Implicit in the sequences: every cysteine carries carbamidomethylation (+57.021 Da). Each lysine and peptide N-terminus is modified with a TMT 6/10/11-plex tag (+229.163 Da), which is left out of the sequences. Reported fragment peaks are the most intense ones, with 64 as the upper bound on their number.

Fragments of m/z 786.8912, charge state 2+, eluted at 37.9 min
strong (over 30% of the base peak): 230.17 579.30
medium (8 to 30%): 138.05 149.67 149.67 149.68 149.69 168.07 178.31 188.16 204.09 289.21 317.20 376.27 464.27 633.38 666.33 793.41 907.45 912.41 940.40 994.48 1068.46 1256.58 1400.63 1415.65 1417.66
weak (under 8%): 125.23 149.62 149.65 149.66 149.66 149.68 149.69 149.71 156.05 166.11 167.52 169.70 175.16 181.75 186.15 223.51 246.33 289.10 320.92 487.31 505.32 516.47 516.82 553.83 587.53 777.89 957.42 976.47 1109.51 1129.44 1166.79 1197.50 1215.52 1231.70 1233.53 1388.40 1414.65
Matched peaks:
y(1) +K	376.27
y(2) +E	505.32
y(3) +Q	633.38
y(4) +C	793.41
y(5) +N	907.45
y(6) +S	994.48
y(7) +D	1109.51
y(8) +F	1256.58
b(1) +S	317.20
b(2) +F	464.27
b(3) +D	579.30
b(4) +S	666.33
b(6) +NC	940.40
b(7) +Q	1068.46
b(8) +E	1197.50
y(2)-H2O	487.31
y(6)-H2O	976.47
a(1)	289.21
a(6)	912.41
parent-H2O++	777.89
tag ion	230.17
Candidates:
- SFDSNCQEK (secure)
Modifications: only the fixed ones
Elemental formula: C60[13C]8H107N15[15N]2O23S
Calculated monoisotopic mass: 1571.7656 Da
Intensity explained: 54%
Bond coverage: 8 of 8
Observed mass: 1571.768 Da
Cleavage: one end was not made by the enzyme
Residues whose order the peaks leave open: none

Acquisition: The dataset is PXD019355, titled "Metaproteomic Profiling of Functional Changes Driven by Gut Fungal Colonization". Organism(s): Mus musculus. Sample conditions: material: jejunal tissue. Protein cleavage by trypsin. The instrument in this experiment was Orbitrap Fusion Lumos; ions were fragmented by HCD.